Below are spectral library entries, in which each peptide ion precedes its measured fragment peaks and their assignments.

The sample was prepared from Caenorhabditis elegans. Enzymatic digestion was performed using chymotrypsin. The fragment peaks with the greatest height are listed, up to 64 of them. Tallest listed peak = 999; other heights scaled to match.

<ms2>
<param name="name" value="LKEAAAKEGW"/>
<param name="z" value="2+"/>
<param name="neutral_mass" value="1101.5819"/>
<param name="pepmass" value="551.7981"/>
<mz>129.10 989.51 861.41 519.26 732.37 242.19 590.29 600.30 661.33 471.26 371.23 582.29 200.14 272.12 240.13 343.16 286.14 843.40 205.10 657.32 799.43 188.07 262.12 357.18 972.48 453.25 329.18 225.16 1055.55 254.11 159.09 342.21 353.22 271.18 297.16 195.11 315.17 197.17 258.15 311.17 913.48 325.15 564.28 373.15 213.12 382.21 268.13 391.16 201.09 639.31 226.12 1056.51 442.27 584.34 428.21 501.25 513.30 714.36 771.40 785.42 710.38 302.15 643.32 599.35</mz>
<intensity>999 233 225 209 171 155 148 143 129 126 124 118 117 93 91 88 87 82 78 73 69 64 55 53 52 48 47 42 39 38 38 35 34 31 31 30 30 28 27 27 26 26 24 24 22 22 21 20 20 20 19 18 18 17 17 16 15 14 14 13 13 13 13 13</intensity>
<ion>"" "y9" "y8" "y4" "y7" "b2" "y5" "" "y6" "" "b3" "" "int. AK" "int. EAA" "int. KE-H2O" "int. EAAA" "" "y8-H2O" "y1" "" "" "" "y2" "" "y9-NH3" "" "int. KEA" "b2-NH3" "" "int. EAA-H2O" "imm W" "int. AAAK" "b3-H2O" "int. AAK" "int. KEG-H2O" "" "int. KEG" "" "int. KE" "int. KEA-H2O" "" "" "" "y3-H2O" "" "" "" "y3" "int. EA" "" "" "" "b4" "b6" "" "y4-H2O" "b5" "y7-H2O" "" "" "" "" "y6-H2O" ""</ion>
</ms2>
Estimated probability: 0.99

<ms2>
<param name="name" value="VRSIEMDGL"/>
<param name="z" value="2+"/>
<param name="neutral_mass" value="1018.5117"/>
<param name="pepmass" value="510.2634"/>
<mz>585.34 831.40 888.43 189.12 132.10 716.38 143.12 557.34 688.38 456.29 759.42 428.30 239.15 104.05 343.21 247.08 733.40 860.43 256.18 286.14 120.08 173.06 371.18 304.15 622.37 129.10 326.18 201.12 813.40 698.37 243.08 171.11 173.13 670.37 304.10 870.42 358.11 145.06 166.09 127.05 268.13 421.26 315.21 335.69 482.21 653.40 757.39 567.33 233.10 308.17 492.25 122.08 330.17 258.15 455.31 344.69 417.18 469.25 215.09 602.36 439.27 844.44 411.27 610.37</mz>
<intensity>999 743 493 414 366 258 256 235 201 184 167 156 152 147 104 78 77 74 73 71 60 60 58 48 48 47 45 45 43 42 38 37 37 35 35 32 32 32 31 30 30 29 28 27 26 24 23 23 23 21 21 21 20 20 20 19 19 19 19 19 18 18 18 17</intensity>
<ion>"b5" "b7" "b8" "y2" "y1" "b6" "" "a5" "a6" "b4" "" "a4" "b2-NH3" "imm M" "b3" "int. MD" "" "a8" "b2" "y3-H2O" "" "int. DG" "" "y3" "" "" "b3-NH3" "int. SI" "b7-H2O" "b6-H2O" "" "y2-H2O" "int. SI-CO" "" "int. MDG" "b8-H2O" "" "int. DG-CO" "" "" "" "" "a3" "" "" "" "" "b5-H2O" "" "" "" "" "int. SIE" "" "" "" "y4-H2O" "" "" "" "b4-NH3" "" "" ""</ion>
</ms2>
Estimated probability: 0.99

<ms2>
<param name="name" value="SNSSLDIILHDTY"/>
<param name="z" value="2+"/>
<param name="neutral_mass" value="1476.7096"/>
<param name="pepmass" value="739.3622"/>
<mz>255.21 283.20 202.08 535.22 626.32 344.12 253.09 609.29 229.09 397.25 457.21 157.06 412.18 169.13 648.30 187.14 517.21 251.15 340.13 185.06 342.20 761.39 608.25 327.09 366.18 271.10 239.18 211.18 169.10 608.30 508.24 364.24 440.18 201.12 423.15 874.47 212.07 316.15 197.13 228.13 511.29 358.14 525.27 154.16 1102.59 395.16 479.26 694.38 464.26 582.29 409.17 479.20 989.50 808.42 507.19 630.29 523.21 372.16 215.14 693.34 289.11 174.09 182.08 313.12</mz>
<intensity>999 480 393 382 336 243 217 195 183 170 160 157 149 146 143 141 140 119 118 116 109 104 102 99 98 98 91 89 84 83 82 82 81 80 75 73 72 72 72 72 72 72 71 71 70 67 65 65 64 63 62 61 61 61 60 58 58 57 57 57 56 56 56 55</intensity>
<ion>"" "" "b2" "y4" "" "" "" "" "" "" "" "" "" "" "y5" "" "y4-H2O" "" "" "b2-NH3" "int. LDI" "y6" "" "" "int. LHD" "b3-H2O" "" "" "" "" "" "int. ILH" "" "" "" "y7" "" "int. SLD" "" "" "" "b4-H2O" "" "" "y9" "" "int. ILHD" "" "" "" "" "" "y8" "" "" "y5-H2O" "" "" "" "" "b3" "a2" "y1" ""</ion>
</ms2>
Estimated probability: 0.99

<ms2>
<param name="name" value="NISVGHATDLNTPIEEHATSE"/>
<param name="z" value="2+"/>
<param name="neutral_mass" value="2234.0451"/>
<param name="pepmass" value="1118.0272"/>
<mz>228.13 1012.46 544.24 200.14 1223.60 895.43 209.10 297.16 679.35 1691.84 469.23 608.32 580.32 1122.56 1221.58 1205.59 526.23 778.38 606.29 810.38 211.14 651.36 1407.61 1556.71 802.32 677.33 1433.74 1627.75 340.19 195.09 482.20 600.30 181.11 753.35 320.17 914.94 843.50 396.15 668.30 240.14 700.37 315.17 471.26 673.28 353.19 249.10 1464.69 452.23 1179.59 1340.65 1562.78 649.33 311.17 258.11 442.19 991.98 612.31 1322.63 183.15 426.23 1557.69 378.14 555.28 658.32</mz>
<intensity>999 908 899 823 764 670 579 575 516 504 485 455 440 425 412 391 351 326 303 296 296 291 269 267 266 265 263 257 252 243 237 231 230 228 228 224 224 224 222 210 206 203 201 197 197 196 192 189 189 189 186 183 182 180 176 175 172 172 170 170 167 167 165 165</intensity>
<ion>"b2" "y9" "y5" "a2" "b12" "b9" "int. HA" "b3-H2O" "b7" "b16" "int. PIEE" "b6" "a6" "b11" "" "b12-H2O" "y5-H2O" "" "int. PIEEH" "" "int. PI" "a7" "" "y14" "y7" "int. PIEEHA" "b14" "y15" "int. PIE" "int. GH" "" "" "int. HA-CO" "" "" "b17^2+" "" "int. EEH" "" "" "" "b3" "b5" "y6" "" "" "" "" "" "y12" "b15" "" "" "" "" "b19-H2O^2+" "b12^2+" "y12-H2O" "int. PI-CO" "int. LNTP" "" "int. EEH-H2O" "" ""</ion>
</ms2>
Estimated probability: 0.99

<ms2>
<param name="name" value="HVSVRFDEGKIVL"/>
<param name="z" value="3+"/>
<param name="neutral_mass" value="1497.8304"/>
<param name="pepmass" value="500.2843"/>
<mz>919.46 1155.59 209.14 129.10 237.14 1018.53 1250.67 1240.68 1268.68 1044.52 1027.50 1339.75 231.17 1103.62 841.43 186.12 1014.54 1113.61 1131.62 185.17 1004.55 1032.55 616.40 503.32 404.25 791.37 157.10 970.48 605.31 286.14 808.40 890.44 229.16 270.18 907.46 213.16 132.10 734.35 704.37 844.51 183.15 1367.75 164.12 273.16 715.47 1202.69 138.07 1137.58 640.44 1230.69 999.50 229.12 832.43 385.21 317.22 396.26 201.12 1086.60 341.26 901.45 260.20 562.31 1009.49 1223.66</mz>
<intensity>999 921 884 593 578 467 447 373 331 321 293 237 228 225 224 210 200 198 191 169 168 164 147 146 140 135 135 134 126 121 114 106 102 102 101 100 95 94 89 89 85 85 79 74 73 70 68 66 59 54 52 51 46 44 44 44 42 41 38 37 36 35 34 34</intensity>
<ion>"" "b10" "a2" "" "b2" "" "b11-H2O" "a11" "b11" "" "b9" "a12" "y2" "" "b7" "" "" "" "" "" "" "" "" "" "" "" "" "b8" "" "" "" "" "" "" "" "y2-H2O" "y1" "" "" "" "" "b12" "" "" "" "" "" "b10-H2O" "" "" "a9" "" "" "" "" "" "" "" "int. KIV" "" "" "b5-NH3" "b9-H2O" ""</ion>
</ms2>
Estimated probability: 0.99